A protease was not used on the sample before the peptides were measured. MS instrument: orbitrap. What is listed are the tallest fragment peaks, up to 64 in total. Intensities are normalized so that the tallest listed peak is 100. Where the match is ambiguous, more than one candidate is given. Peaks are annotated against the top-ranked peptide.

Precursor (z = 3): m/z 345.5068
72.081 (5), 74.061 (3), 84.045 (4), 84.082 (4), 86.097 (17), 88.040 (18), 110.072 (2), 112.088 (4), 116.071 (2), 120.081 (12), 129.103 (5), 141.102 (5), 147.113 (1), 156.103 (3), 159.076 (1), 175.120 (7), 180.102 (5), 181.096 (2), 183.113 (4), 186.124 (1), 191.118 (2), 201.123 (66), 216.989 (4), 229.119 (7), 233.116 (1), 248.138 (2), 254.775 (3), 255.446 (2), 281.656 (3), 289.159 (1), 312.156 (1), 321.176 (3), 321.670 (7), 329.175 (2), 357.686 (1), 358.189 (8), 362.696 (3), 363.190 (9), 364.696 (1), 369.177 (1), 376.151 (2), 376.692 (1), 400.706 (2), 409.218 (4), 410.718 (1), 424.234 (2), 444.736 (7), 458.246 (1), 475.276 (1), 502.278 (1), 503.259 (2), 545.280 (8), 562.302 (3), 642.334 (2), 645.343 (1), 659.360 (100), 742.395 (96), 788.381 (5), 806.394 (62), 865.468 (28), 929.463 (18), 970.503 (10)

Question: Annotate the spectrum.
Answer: L/I immonium = 86.10; a1 = 88.04; R-NH3 immonium = 112.09; y1 = 175.12; a2 = 201.12; b2 = 229.12; y5(2+) = 281.66; b3-CH4SO = 312.16; y6-H2O(2+) = 321.18; y6-NH3(2+) = 321.67; b3 = 376.15; y4-NH3 = 458.25; y4 = 475.28; y5-NH3 = 545.28; y5 = 562.30; y6-NH3 = 642.33; y6 = 659.36; y7-CH4SO = 742.40; y7-H2O = 788.38; y7 = 806.39

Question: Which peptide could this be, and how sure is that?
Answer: DIM(ox)PSGRSR (strong, 95%)

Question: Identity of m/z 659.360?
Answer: You are looking at y6 at m/z 659.360, which corresponds to the last 6 residues (PSGRSR), charge 1+.

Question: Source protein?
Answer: Pumilio homolog 2 (PUM2, Q8TB72), residues 701 to 709.